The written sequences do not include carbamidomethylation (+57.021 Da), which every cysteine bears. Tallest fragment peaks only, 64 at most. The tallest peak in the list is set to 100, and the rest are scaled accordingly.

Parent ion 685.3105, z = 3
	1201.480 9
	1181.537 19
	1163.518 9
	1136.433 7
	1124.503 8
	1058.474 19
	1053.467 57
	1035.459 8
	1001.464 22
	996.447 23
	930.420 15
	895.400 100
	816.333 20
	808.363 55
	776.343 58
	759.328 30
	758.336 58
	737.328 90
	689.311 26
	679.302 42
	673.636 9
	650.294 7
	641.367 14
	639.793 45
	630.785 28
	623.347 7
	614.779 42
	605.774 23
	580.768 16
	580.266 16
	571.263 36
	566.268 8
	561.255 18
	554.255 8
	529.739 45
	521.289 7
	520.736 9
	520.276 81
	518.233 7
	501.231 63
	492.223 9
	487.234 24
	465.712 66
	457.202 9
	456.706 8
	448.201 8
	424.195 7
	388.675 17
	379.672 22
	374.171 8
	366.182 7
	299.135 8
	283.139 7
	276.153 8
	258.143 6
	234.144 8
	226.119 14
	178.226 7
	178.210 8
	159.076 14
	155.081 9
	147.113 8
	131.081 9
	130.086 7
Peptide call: ASQHHGASPGAGTSAGCPFEK, 99%
Mods: only the fixed ones
Formula: C85H128N28O30S
Theoretical neutral mass: 2052.9072 Da
Explained intensity: 87%
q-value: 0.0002
Identified fragments: y1-NH3 130.086, a2 131.081, y1 147.113, int. PG 155.081, b2 159.076, int. PGA 226.119, y2-H2O 258.143, y2 276.153, int. PGAG 283.139, int. PFE 374.171, b8-H2O²⁺ 379.672, b8²⁺ 388.675, b4 424.195, y8²⁺ 448.201, b10-H2O²⁺ 456.706, b10-NH3²⁺ 457.202, b10²⁺ 465.712, b11-H2O²⁺ 492.223, b11²⁺ 501.231, y10-H2O²⁺ 518.233, y4 520.276, b12-H2O²⁺ 520.736, b12²⁺ 529.739, b5 561.255, b13-H2O²⁺ 571.263, b13²⁺ 580.266, b13²⁺ iso1 580.768, b14-H2O²⁺ 614.779, y13-H2O²⁺ 630.785, y13²⁺ 639.793, b15-H2O²⁺ 650.294, precursor-H2O³⁺ 679.302, b7 689.311, y6 737.328, b8-H2O 758.336, b8-H2O iso1 759.328, b8 776.343, y7 808.363, y8 895.400, b10 930.420, y9 996.447, b11 1001.464, y10-H2O 1035.459, y10 1053.467, b12 1058.474, y11 1124.503, y12-H2O 1163.518

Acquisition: Recorded for this sample: run type: standard; material: synthetic tryptic peptide pool. Run on Orbitrap Fusion ETD, fragmented with HCD. Source: synthetic peptides.